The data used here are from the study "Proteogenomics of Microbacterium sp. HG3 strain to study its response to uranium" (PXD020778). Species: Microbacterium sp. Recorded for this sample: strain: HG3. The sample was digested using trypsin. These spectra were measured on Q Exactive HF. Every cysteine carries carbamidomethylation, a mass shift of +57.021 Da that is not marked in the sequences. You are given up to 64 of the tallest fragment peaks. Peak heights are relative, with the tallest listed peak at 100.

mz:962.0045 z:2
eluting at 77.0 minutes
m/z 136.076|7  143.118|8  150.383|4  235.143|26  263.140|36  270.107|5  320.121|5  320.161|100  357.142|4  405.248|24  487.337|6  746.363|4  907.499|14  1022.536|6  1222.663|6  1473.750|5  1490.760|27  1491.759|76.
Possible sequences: {"VYGIPGDSLNGFTDALRK": "tentative", "VYGLPGDSLNGFTDALRK": "tentative"}
Neutral mass: 1921.994 Da
What each peak is for the first candidate:
mz,ion
136.076,imm(Y)
235.143,a2
263.140,b2
270.107,internal PGD
320.161,b3
357.142,internal PGDS
487.337,y4
907.499,y8
1490.760,y14